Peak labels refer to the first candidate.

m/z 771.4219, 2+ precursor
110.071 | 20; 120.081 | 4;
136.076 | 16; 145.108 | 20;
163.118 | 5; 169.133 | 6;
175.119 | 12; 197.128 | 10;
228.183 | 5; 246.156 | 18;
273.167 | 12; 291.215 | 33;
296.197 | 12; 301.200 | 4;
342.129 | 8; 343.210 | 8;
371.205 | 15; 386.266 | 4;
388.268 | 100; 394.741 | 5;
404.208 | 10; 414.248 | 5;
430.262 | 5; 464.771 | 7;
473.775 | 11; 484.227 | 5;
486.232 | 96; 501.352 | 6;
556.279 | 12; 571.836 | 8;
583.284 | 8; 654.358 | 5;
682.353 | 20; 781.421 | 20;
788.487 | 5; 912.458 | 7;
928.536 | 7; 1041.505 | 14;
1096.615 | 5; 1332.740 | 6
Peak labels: y(1) +K(+144.10) = 291.215, y(2) +P = 388.268, y(3) +I = 501.352, b(2) +(+144.10)-PE = 371.205, b(3) +D = 486.232, b(4) +P = 583.284, b(5) +V = 682.353, b(6) +V = 781.421, b(7) +M = 912.458, b(8) +E = 1041.505, a(2) = 343.210, a(5) = 654.358, internal-PV-CO = 169.133, internal-PV = 197.128, internal-PVV = 296.197, internal-EDP = 342.129, internal-PVVME = 556.279, tag ion = 145.108
First choice: (+144.10)-PEDPVVMEIPK(+144.10)
Estimated probability: 90%
Mods: an iTRAQ 4-plex tag on the N-terminus and an iTRAQ 4-plex tag on K11; Elemental formula: C64[13C]6H116N14[15N]2O20S; Monoisotopic mass: 1540.8415 Da; Backbone bonds with an ion: 9 of 10; Protein: Aldo-keto reductase family 1 member B7 (Akr1b7, P21300); Location: 223-233; Residues the ladder does not order: P1-E2

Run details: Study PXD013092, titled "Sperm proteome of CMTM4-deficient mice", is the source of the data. Sampled organism(s): Mus musculus. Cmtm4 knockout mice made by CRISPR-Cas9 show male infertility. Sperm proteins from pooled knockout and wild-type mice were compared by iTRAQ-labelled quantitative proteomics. The sample: material: sperm; itraq mix: Cmtm4 knockout and wild type. Protein digestion was performed with trypsin. Data were collected on Q Exactive.